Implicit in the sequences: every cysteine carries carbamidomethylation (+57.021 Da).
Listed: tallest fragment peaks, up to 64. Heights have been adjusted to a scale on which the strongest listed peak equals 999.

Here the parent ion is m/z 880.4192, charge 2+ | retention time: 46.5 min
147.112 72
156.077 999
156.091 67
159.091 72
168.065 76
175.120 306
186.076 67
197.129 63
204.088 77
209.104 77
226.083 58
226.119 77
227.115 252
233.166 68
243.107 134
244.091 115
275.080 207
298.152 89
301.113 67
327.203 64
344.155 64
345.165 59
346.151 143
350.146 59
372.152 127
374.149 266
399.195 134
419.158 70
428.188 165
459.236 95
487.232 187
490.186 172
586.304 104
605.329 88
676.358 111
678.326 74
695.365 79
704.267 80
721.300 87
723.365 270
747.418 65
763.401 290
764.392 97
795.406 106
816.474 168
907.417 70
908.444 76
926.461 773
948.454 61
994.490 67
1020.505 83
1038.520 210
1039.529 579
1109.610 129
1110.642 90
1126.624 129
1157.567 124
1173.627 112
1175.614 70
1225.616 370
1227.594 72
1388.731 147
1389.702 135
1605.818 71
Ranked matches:
1. AGNEYWIYSASTLER, 0.99
Formula: C79H114N20O26
Theoretical neutral mass: 1758.8213 Da
Precursor error: +1.4 ppm
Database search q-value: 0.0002
Termini: one end was not made by the enzyme
Stretches of unproven order: A1-N3, S11-E14
Marked peaks:
| m/z | ion |
|---|---|
| 926.461 | y(8) |
| 1039.529 | y(9) |
| 1225.616 | y(10) |
| 175.120 | y(1) |
| 763.401 | y(7) |
| 243.107 | b(3) |
| 372.152 | b(4) |
| 676.358 | y(6) |
| 605.329 | y(5) |
| 721.300 | b(6) |
| 704.267 | b(6)-NH3 |
| 908.444 | y(8)-H2O |
| 159.091 | Imm-W |
| 301.113 | internal-GNE |
| 344.155 | a(4) |
| 226.083 | b(3)-NH3 |

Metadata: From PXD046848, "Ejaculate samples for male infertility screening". Sample source (organism): Homo sapiens. Sample conditions: material: seminal plasma; clinical group: healthy normozoospermic fertile. Digestion enzyme: trypsin. MS instrument: Q Exactive HF.